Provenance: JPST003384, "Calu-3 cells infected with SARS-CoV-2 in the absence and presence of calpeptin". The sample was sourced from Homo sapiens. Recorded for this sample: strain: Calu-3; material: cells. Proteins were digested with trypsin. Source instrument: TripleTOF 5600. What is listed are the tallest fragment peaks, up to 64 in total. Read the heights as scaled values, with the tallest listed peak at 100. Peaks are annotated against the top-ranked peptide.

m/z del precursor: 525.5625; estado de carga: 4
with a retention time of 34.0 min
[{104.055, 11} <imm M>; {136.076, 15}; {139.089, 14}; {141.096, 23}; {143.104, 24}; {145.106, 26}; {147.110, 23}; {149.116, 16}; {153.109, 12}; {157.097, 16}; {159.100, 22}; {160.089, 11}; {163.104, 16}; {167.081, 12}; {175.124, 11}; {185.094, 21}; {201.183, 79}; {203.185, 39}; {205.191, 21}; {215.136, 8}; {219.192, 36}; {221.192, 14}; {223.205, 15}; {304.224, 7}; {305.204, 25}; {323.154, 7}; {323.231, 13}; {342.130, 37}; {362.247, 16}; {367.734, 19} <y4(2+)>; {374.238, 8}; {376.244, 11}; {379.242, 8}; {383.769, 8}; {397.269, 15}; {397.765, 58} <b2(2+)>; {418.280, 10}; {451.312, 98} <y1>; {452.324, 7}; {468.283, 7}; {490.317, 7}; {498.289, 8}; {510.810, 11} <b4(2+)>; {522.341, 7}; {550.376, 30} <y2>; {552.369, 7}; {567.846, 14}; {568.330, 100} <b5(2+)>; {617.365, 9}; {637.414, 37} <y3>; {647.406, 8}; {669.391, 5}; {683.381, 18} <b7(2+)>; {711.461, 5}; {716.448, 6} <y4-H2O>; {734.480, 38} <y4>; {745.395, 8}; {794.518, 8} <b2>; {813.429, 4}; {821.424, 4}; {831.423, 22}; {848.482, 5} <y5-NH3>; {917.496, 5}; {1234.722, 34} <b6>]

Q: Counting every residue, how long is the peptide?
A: It contains 11 residues.

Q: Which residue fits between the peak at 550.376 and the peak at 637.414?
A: Subtraction gives 87.038, which matches the residue mass of serine (S) (87.032).

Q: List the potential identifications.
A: [iTRAQ8plex]-GK[iTRAQ8plex]PEDVMPSVK[iTRAQ8plex], high, 99%

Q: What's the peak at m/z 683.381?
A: m/z 683.381 is labelled b7(2+), which refers to the first 7 residues (GKPEDVM), charge 2+.

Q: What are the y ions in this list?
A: y1, y2, y3 and y4.

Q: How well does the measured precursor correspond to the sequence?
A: Against the calculated m/z of 525.5629, the error is -0.7 ppm.

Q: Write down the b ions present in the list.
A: b2, b4, b5, b6 and b7.